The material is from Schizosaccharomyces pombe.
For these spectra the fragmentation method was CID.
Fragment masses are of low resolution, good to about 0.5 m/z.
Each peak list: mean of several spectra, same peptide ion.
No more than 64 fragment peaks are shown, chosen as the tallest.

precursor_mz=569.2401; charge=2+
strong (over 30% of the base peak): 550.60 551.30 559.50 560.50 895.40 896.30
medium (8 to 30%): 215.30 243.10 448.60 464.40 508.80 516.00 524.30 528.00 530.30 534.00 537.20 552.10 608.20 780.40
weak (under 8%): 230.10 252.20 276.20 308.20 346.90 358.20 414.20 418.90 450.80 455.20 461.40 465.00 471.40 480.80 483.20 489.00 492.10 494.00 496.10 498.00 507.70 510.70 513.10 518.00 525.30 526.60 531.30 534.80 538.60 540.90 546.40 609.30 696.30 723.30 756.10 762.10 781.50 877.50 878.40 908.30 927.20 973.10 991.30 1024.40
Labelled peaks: y(2) (276.20) | y(5) (608.20) | y(6) (723.30) | y(7) (780.40) | y(8) (895.40) | y(8)++ (448.60) | y(9) (1024.40) | b(2) (243.10) | b(3) (358.20) | b(5) (530.30) | y(8)-NH3 (878.40) | a(2) (215.30) | y(5) iso1 (609.30) | y(7) iso1 (781.50) | y(8) iso1 (896.30)
Putative IDs:
#1 LEDGDNM(ox)AEK 99%
Monoisotopic mass: 1136.4656 Da; Matched intensity: 37%; From protein: Helicase sen1 (sen1, Q92355); Order not shown by the fragments: N6-A8, E9-K10